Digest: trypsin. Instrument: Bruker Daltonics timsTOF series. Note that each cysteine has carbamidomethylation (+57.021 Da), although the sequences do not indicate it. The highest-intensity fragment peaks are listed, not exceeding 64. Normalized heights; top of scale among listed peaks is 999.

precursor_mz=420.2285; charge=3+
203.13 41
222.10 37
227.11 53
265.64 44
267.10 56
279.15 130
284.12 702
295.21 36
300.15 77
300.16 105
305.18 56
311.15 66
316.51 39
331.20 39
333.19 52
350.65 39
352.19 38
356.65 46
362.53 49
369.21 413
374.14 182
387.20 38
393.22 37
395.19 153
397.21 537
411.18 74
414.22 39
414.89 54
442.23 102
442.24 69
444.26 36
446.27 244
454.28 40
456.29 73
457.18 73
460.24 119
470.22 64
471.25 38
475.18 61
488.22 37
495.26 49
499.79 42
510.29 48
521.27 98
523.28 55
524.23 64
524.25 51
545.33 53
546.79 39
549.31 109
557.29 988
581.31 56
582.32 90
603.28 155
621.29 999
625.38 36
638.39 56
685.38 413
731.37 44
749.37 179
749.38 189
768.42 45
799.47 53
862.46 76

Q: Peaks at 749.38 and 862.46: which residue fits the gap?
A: The difference is 113.08, which corresponds to leucine or isoleucine (L/I), residue mass 113.08.

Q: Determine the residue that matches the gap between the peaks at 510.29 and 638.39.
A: Spacing 128.10 -> lysine (K), residue mass 128.09.

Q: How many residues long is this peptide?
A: 11 residues in total.

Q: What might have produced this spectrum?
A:
1) PADLLKPEM[Oxidation]TK, very strong, 99%

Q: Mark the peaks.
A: 395.19: y3 | 524.25: y4 | 621.29: y5 | 311.15: y5(2+) | 749.38: y6 | 862.46: y7 | 581.31: y10(2+) | 284.12: b3 | 397.21: b4 | 510.29: b5 | 638.39: b6 | 460.24: y4-CH4SO | 557.29: y5-CH4SO | 603.28: y5-H2O | 279.15: y5-CH4SO(2+) | 685.38: y6-CH4SO | 731.37: y6-H2O | 549.31: y10-CH4SO(2+) | 369.21: a4 | 414.22: precursor-H2O(3+) | 300.16: int(ADL) | 374.14: int(PEM[Oxidation]) | 475.18: int(PEM[Oxidation]T)

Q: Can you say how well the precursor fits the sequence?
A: m/z (calc) = 420.2286; error = -0.2 ppm.